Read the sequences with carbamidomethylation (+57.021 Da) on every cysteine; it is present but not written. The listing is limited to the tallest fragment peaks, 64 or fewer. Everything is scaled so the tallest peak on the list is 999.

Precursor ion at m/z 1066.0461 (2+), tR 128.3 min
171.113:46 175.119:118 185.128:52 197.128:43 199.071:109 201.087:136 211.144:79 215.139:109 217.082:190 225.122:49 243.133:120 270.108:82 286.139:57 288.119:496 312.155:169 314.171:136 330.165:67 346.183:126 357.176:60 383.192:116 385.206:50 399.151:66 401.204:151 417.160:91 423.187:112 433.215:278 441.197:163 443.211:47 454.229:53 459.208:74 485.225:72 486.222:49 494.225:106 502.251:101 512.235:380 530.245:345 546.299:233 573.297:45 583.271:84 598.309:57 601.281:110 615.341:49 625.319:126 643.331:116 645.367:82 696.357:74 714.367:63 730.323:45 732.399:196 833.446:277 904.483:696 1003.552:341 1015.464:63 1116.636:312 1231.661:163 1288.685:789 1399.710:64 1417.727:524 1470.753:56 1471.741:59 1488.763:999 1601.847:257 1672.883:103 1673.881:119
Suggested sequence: ELSEAIAEGDLVATSVLSGNR [50%]; else EISEAIAEGDLVATSVLSGNR [50%]
Leucine and isoleucine cannot be told apart here.
Measured neutral mass: 2130.078 Da
Assigned peaks, taking the likeliest candidate: internal VA 171.113, y1 175.119, internal AI 185.128, internal SE-H2O 199.071, internal EA 201.087, a2 215.139, internal SE 217.082, b2-H2O 225.122, b2 243.133, internal SEA-H2O 270.108, internal GDL 286.139, internal SEA 288.119, b3-H2O 312.155, internal EAI 314.171, b3 330.165, y3 346.183, internal EAIA 385.206, internal LSEA 401.204, y4 433.215, b4-H2O 441.197, b4 459.208, a5 502.251, b5-H2O 512.235, b5 530.245, y5 546.299, b6-H2O 625.319, b6 643.331, y6 645.367, b7-H2O 696.357, b7 714.367, y7 732.399, y8 833.446, y9 904.483, y10 1003.552, b10 1015.464, y11 1116.636, y12 1231.661, y13 1288.685, y14 1417.727, y15-H2O 1470.753, y15-NH3 1471.741, y15 1488.763, y16 1601.847, y17 1672.883, y17 M+1 1673.881

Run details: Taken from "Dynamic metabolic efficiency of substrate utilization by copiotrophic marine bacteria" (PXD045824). Species listed for the study: Alteromonas macleodii and Ruegeria pomeroyi DSS-3. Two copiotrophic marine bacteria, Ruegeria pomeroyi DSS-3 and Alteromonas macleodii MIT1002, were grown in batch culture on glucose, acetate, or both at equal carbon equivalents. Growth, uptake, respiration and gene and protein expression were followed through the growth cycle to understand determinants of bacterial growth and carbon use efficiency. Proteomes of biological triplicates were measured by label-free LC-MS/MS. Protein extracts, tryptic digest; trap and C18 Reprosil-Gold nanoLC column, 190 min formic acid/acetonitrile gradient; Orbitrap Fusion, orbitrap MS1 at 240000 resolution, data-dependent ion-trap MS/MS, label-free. Sample conditions: strain: DSS-3; material: cells; medium: glucose + acetate. Proteolytic enzyme: trypsin. Instrument = Orbitrap Fusion.